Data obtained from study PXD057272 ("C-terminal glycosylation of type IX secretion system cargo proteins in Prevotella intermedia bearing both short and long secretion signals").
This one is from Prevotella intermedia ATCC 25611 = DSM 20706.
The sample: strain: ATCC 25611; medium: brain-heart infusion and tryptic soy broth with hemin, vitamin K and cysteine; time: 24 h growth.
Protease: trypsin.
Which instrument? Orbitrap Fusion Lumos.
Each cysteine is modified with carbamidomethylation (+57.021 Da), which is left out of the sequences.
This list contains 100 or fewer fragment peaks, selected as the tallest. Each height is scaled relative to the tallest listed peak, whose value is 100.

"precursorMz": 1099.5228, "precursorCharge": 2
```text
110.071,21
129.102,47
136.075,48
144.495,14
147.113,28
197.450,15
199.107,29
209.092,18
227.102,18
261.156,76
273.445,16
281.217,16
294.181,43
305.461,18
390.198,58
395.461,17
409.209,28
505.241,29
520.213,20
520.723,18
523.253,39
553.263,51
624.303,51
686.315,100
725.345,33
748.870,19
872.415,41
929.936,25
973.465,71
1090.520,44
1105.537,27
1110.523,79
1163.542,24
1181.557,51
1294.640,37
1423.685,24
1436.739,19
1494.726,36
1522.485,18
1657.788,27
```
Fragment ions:
110.07	immonium H
129.10	y1-H2O
136.08	immonium Y
147.11	y1
199.11	a2
209.09	b2-H2O
227.10	b2
261.16	y3
390.20	y4
409.21	b4-H2O
523.25	b5-H2O
553.26	y5
624.30	y6
686.32	b6-H2O
725.35	y7
872.42	y8
929.94	y17²⁺
973.47	y9
1090.52	precursor-H2O²⁺
1110.52	y10
1163.54	y11-H2O
1181.56	y11
1294.64	y12
1423.69	y13
1494.73	y14
1657.79	y15
Sequence: EPLSNYAELAHTFTAYEGGK [99%]
Chemical formula: C99H144N24O33; Precursor mass error: -0.8 ppm; Explained intensity: 79%; Bonds covered: 16 of 19; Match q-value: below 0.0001; Precursor neutral mass: 2197.031 Da; Residues the ladder does not order: E1-P2, S4-N5